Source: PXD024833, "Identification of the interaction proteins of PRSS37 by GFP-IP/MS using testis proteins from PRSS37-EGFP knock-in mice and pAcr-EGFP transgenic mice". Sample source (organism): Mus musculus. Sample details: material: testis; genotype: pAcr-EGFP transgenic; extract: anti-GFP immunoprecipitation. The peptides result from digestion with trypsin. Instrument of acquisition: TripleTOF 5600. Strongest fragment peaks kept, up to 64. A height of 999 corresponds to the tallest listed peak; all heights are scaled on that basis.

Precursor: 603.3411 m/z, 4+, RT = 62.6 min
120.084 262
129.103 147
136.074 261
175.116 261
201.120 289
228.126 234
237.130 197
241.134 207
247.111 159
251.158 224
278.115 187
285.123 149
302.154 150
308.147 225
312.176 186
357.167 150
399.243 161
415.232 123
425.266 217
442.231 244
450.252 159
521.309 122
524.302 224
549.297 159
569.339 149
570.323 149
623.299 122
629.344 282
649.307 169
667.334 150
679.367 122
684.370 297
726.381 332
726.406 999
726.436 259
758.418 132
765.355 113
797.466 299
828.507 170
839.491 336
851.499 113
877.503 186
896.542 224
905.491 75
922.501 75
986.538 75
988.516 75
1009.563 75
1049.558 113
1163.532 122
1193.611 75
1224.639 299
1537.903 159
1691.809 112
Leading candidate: KQLAENLVIIGGTSM[Oxidation]LPGFLHR
Est. probability: 90%
Runners-up: none found
Chemical formula: C108H180N30O30S; Calculated monoisotopic mass: 2409.3202 Da; Mass error: +6.2 ppm; Share of listed intensity explained: 37%; Protein's organism: Mus musculus; Precursor neutral mass: 2409.335 Da; Residues whose order the peaks leave open: K1-E5, V8-S14, G18-F19
Fragment ions:
y1: 175.116
y2: 312.176
y3: 425.266
y5: 629.344
y6: 726.406
y7: 839.491
y8: 986.538
b5: 570.323
b6: 684.370
b7: 797.466
y9-CH4SO: 1009.563
b6-NH3: 667.334
int. LPGF: 415.232
int. QLAE: 442.231
imm. F: 120.084